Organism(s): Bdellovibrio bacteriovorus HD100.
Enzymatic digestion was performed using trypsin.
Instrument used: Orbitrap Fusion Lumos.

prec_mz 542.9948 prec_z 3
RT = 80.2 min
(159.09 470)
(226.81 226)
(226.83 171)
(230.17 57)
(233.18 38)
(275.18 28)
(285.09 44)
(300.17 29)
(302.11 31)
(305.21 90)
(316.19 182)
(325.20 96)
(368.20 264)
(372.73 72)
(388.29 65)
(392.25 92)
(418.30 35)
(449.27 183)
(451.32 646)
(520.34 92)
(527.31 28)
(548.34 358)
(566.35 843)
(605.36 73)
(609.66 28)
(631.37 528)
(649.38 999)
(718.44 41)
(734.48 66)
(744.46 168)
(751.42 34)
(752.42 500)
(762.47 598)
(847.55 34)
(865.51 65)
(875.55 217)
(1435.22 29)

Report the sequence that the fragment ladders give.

Neutral precursor mass: 1625.963 Da, from m/z 542.9948 at charge 3+.

In the y series, reading runs from the C-terminus and begins at water plus a proton (19.018):
y1 451.32: +432.30 = K(+304.21)
y2 566.35: +115.03 = D
y3 752.42: +186.07 = W
y4 865.51: +113.09 = L/I
The whole peptide (MH+) lies 761.46 above the last y ion, matching a stretch that the mass alone does not identify

Stepping through the b ions from the N-terminus, beginning from a proton (1.007):
b1 392.25: +391.24 = S with the terminal +304.21
b2 449.27: +57.02 = G
b3 548.34: +99.07 = V
b4 649.38: +101.04 = T
b5 762.47: +113.09 = L/I
b6 875.55: +113.08 = L/I
The whole peptide (MH+ - H2O) lies 733.41 above the last b ion, matching a stretch that the mass alone does not identify

The matching peptide is (+304.21)-SGVTLLWDK(+304.21); 1625.964 Da is its calculated mass. The ladders do not distinguish L from I.

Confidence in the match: 0.99
Peaks accounted for: {"159.09": "Imm-W", "300.17": "internal LW", "302.11": "internal WD", "305.21": "intact tag", "368.20": "y3-NH3²⁺", "392.25": "b1", "449.27": "b2", "451.32": "y1", "520.34": "a3", "548.34": "b3", "566.35": "y2", "631.37": "b4-H2O", "649.38": "b4", "734.48": "a5", "744.46": "b5-H2O", "752.42": "y3", "762.47": "b5", "847.55": "a6", "865.51": "y4", "875.55": "b6"}